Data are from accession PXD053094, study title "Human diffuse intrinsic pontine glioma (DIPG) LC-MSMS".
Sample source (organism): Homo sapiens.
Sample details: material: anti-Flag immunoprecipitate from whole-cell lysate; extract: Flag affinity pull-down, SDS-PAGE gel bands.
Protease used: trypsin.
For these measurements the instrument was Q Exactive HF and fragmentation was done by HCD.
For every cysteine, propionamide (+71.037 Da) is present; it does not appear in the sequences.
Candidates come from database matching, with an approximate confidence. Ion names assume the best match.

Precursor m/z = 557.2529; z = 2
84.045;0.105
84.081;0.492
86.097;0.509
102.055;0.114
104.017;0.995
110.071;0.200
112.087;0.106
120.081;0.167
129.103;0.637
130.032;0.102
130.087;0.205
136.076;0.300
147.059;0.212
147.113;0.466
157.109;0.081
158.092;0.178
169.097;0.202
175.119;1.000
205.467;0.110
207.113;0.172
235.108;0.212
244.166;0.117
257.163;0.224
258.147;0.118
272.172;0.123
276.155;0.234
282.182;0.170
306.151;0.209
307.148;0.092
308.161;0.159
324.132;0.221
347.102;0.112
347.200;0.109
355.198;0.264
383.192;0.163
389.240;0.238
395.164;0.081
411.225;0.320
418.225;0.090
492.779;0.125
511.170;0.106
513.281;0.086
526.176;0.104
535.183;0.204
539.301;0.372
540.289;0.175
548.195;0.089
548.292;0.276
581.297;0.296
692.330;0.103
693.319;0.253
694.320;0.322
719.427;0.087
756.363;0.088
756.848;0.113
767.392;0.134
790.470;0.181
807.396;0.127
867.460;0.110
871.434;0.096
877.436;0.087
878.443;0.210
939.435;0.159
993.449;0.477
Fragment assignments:
y1: 147.113
y2: 276.155
y4: 418.225
y5: 581.297
y7: 767.392
y9: 939.435
b3: 347.102
y1-H2O: 129.103
y1-NH3: 130.087
y2-H2O: 258.147
a1: 147.059
immonium E-H2O: 84.045
immonium K-NH3: 84.081
immonium E: 102.055
immonium Y: 136.076
Best hit: CGDSVYAAEK (0.99)
Modified residues: only the fixed ones | Formula: C46H72N12O18S | Calculated monoisotopic mass: 1112.4808 Da | Precursor mass error: +9.4 ppm | Bonds covered: 6 of 9 | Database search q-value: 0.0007 | Taxon: Homo sapiens | Neutral mass: 1112.491 Da | Order not shown by the fragments: G2-D3, S4-V5